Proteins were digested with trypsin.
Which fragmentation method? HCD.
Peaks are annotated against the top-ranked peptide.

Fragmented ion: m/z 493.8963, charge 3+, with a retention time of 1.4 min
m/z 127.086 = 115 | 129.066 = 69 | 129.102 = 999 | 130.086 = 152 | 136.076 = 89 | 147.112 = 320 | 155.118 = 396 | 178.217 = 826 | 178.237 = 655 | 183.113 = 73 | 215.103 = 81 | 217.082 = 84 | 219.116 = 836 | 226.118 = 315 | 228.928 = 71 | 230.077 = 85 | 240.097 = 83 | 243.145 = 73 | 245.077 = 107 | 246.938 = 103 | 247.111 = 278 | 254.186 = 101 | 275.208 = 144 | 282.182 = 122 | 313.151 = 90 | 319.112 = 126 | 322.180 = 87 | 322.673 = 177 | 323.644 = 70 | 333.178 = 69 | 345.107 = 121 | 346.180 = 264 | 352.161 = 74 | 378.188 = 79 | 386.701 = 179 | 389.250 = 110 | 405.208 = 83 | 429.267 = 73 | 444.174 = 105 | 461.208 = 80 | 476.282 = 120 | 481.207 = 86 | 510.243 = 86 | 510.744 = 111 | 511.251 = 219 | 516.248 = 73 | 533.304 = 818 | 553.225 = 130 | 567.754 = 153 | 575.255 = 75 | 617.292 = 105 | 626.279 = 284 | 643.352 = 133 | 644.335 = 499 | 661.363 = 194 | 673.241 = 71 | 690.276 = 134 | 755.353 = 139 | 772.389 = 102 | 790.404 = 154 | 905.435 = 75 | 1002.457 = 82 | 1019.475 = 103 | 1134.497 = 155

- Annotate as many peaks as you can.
  y1-H2O	129.102
y1-NH3	130.086
y1	147.112
b2-CH4SO	183.113
internal VD	215.103
internal DE-CO	217.082
a2	219.116
internal DN	230.077
internal NK	243.145
internal DE	245.077
b2	247.111
y2	275.208
b3-CH4SO	282.182
y6-H2O^2	322.180
y6-NH3^2	322.673
internal DND	345.107
b3	346.180
y7-H2O^2	386.701
y3	389.250
internal VDND	444.174
b4	461.208
y4	476.282
y9^2	510.243
y9^2 M+1	510.744
b5-CH4SO	511.251
y5	533.304
y10^2	567.754
b5	575.255
y11^2	617.292
b6-CH4SO	626.279
y6-H2O	643.352
y6-NH3	644.335
y6	661.363
b6-NH3	673.241
b6	690.276
y7-H2O	772.389
y7	790.404
y8	905.435
y9-NH3	1002.457
y9	1019.475
y10	1134.497

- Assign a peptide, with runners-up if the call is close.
  M[+15.9949]VVDNDEQGSNKK
Probability correct: 0.99
Alternative assignments: n/a

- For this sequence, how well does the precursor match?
  By calculation the m/z is 493.8963, which means an error of 0.0 ppm.

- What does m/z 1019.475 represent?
  The m/z 1019.475 peak is y9, meaning the last 9 residues (NDEQGSNKK), charge 1+.

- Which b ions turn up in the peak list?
  b2, b3, b4, b5 and b6.